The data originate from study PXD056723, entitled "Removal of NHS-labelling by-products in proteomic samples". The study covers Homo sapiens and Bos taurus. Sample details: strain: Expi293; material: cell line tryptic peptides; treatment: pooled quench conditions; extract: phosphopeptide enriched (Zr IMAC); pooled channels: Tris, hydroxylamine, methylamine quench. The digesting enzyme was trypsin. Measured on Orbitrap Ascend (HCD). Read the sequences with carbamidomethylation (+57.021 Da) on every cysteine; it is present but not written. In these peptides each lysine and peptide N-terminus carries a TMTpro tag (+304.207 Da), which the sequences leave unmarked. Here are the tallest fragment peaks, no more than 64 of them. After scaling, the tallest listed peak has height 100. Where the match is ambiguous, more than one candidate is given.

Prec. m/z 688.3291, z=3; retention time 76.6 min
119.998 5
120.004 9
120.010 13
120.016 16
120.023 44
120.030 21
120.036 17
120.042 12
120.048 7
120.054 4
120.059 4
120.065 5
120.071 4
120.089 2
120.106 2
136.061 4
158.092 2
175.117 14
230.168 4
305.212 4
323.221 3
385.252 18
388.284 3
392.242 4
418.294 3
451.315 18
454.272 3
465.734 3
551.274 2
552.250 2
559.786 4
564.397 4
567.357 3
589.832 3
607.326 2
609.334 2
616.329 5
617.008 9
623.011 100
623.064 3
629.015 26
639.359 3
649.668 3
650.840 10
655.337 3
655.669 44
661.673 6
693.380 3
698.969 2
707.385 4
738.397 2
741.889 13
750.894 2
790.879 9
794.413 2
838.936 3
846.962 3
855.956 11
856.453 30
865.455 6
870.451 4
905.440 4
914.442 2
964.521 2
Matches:
1) SPAEGSERLS(+79.97)LS(+79.97)PLR [likely]
2) SPAEGS(+79.97)ERLSLS(+79.97)PLR [long shot]
3) S(+79.97)PAEGSERLSLS(+79.97)PLR [long shot]
Same sequence; the site is what is uncertain.
Source protein: Microtubule-associated protein 1S (MAP1S, Q66K74)
Explained peaks (top candidate):
| m/z | ion |
|---|---|
| 655.669 | prec-H3PO4+++ |
| 385.252 | y3 |
| 175.117 | y1 |
| 650.840 | b10-H3PO4++ |
| 790.879 | b12-H3PO4++ |
| 616.329 | b9++ |
| 305.212 | cleaved tag |
| 707.385 | b11-H3PO4++ |
| 392.242 | b1 |
| 559.786 | b8++ |
| 454.272 | y4-H3PO4 |
| 567.357 | y5-H3PO4 |
| 607.326 | b9-H2O++ |
| 158.092 | y1-NH3 |
| 552.250 | y4 |
| 551.274 | b8-NH3++ |